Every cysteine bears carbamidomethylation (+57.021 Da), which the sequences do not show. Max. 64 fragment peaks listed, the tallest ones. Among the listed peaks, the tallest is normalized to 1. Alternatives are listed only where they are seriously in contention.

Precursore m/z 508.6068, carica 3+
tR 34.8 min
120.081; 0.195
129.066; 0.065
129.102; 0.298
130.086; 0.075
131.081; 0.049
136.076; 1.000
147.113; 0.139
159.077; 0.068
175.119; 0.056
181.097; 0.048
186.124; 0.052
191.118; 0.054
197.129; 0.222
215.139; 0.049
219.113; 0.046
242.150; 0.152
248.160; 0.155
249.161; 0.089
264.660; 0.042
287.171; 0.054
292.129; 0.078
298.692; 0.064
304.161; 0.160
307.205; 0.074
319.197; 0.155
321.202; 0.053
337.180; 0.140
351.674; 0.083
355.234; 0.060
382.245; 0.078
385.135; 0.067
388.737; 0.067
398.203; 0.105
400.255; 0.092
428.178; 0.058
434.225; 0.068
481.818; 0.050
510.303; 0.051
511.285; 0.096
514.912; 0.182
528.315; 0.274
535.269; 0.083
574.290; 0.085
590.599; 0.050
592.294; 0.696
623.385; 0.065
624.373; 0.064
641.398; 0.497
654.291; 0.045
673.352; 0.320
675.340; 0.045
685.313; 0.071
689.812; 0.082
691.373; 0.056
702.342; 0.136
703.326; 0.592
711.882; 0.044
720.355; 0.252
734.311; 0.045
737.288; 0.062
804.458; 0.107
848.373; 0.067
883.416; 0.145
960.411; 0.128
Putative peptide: TGKIQLYQGTDATK [confident]
PTMs: none
Molecular formula: C66H110N18O23
Backbone bonds with an ion: 13 of 13
Taxon: Homo sapiens
Observed mass: 1522.799 Da
Order taken from the database: none
Fragment annotation: y1-H2O 129.102, y1-NH3 130.086, a2 131.081, immonium Y 136.076, y1 147.113, b2 159.077, internal GK 186.124, internal IQ 242.150, y2 248.160, b5^2+ 264.660, b3 287.171, internal YQ 292.129, y3 319.197, b6^2+ 321.202, y7-H2O^2+ 351.674, internal IQL 355.234, b4-H2O 382.245, b4 400.255, y4 434.225, b5-H2O 510.303, b5-NH3 511.285, b5 528.315, y5 535.269, y6 592.294, b6-H2O 623.385, b6-NH3 624.373, b6 641.398, y7-H2O 702.342, y7-NH3 703.326, y13^2+ 711.882, y7 720.355, b7 804.458, y8 883.416

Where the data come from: Organism: Homo sapiens. enzyme=trypsin. The method of fragmentation was HCD.